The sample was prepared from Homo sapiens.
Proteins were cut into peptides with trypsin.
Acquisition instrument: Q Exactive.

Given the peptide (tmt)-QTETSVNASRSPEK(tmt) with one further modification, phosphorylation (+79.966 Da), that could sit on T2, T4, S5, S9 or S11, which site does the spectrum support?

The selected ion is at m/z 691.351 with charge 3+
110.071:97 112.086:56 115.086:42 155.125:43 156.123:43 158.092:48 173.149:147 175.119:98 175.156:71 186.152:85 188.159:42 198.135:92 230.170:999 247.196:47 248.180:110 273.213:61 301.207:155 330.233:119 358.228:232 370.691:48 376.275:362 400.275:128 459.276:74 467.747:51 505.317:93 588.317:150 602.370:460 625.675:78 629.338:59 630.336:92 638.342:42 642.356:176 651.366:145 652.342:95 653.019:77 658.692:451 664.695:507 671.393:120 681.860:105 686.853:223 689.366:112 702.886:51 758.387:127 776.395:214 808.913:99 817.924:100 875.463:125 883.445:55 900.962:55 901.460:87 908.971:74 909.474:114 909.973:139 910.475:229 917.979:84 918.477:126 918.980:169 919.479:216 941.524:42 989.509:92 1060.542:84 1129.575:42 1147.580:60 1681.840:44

Localized to S11: (tmt)-QTETSVNASRS(ph)PEK(tmt). Looking at b10++ at 652.342 and b9 at 1147.580, the match is with S11, not with S9. Placement on S11 fits b10++ at 652.342, b5 at 776.395 and b6 at 875.463; placement on S5 does not. A modification at S11 accounts for b4 at 689.366, b5 at 776.395 and b6 at 875.463, whereas one at T4 does not.

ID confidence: 99%
Explained peaks: 376.275 = y1 +K(tmt) | 505.317 = y2 +E | 602.370 = y3 +P | 358.228 = b1 +(tmt)-Q | 459.276 = b2 +T | 588.317 = b3 +E | 689.366 = b4 +T | 776.395 = b5 +S | 875.463 = b6 +V | 989.509 = b7 +N | 1060.542 = b8 +A | 1147.580 = b9 +S | 652.342 = b10++ +R | 671.393 = y4-H3PO4 | 758.387 = b5-H2O | 1129.575 = b9-H2O | 686.853 = b11-H3PO4++ | 330.233 = a1 | 658.692 = p-H3PO4+++ | 112.086 = R-NH3 immonium | 230.170 = intact tag